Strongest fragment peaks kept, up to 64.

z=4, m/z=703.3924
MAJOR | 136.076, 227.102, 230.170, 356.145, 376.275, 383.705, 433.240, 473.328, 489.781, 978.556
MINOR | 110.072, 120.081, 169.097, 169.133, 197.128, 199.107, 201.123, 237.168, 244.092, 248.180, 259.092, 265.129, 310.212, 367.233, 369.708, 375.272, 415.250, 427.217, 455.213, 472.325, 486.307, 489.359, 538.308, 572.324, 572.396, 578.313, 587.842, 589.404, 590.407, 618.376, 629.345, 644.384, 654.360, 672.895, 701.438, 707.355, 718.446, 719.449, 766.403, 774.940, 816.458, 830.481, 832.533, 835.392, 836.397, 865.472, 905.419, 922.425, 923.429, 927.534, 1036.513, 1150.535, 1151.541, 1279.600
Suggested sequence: [+229.1629]-LNDGHVIPVLGFGTYAPEEVPK[+229.1629] - 99%
Mods: a TMT 6/10/11-plex tag on the N-terminus and a TMT 6/10/11-plex tag on K22
Calculated monoisotopic mass: 2809.5420 Da
Precursor mass error: -0.5 ppm
Explained intensity: 78%
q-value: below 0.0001
Precursor neutral mass: 2809.540 Da
Fragment annotation: immonium H at 110.07, immonium F at 120.08, immonium Y at 136.08, internal-AP at 169.10, internal-PV-CO at 169.13, internal-PV at 197.13, internal-PE-CO at 199.11, internal-PE at 227.10, tag ion at 230.17, y2 2+ at 237.17, internal-EE at 259.09, internal-VIP at 310.21, internal-PEE at 356.15, internal-PVLG at 367.23, y1 at 376.28, b5 2+ at 383.71, b6 2+ at 433.24, internal-PEEV at 455.21, y2 at 473.33, b7 2+ at 489.78, b8 2+ at 538.31, b3 at 572.32, y3 at 572.40, b9 2+ at 587.84, b4 at 629.35, b10 2+ at 644.38, b11 2+ at 672.90, y4 at 701.44, b5 at 766.40, b13 2+ at 774.94, b14-H2O 2+ at 816.46, y5 at 830.48, b6 at 865.47, y6 at 927.53, b7 at 978.56
Likely interfering peptide: [+229.1629]-NAYEESLDQLETLK[+229.1629], charge 3, m/z 704.38; its peaks: b2 at 415.25, y2 at 489.36, b3 at 578.31, y3 at 590.41, b4 at 707.36, y4 at 719.45, y5 at 832.53, b5 at 836.40, b6 at 923.43, b7 at 1036.51, b8 at 1151.54, b9 at 1279.60

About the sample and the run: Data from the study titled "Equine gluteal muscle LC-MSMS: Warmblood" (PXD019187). The sample comes from Equus caballus. Sample details: strain: Warmblood; material: gluteus medius muscle; mixed groups: myofibrillar myopathy and control horses in one TMT10 set; extract: RIPA buffer protein extract, tryptic peptides. Digestion enzyme: trypsin. Data were collected on Q Exactive HF.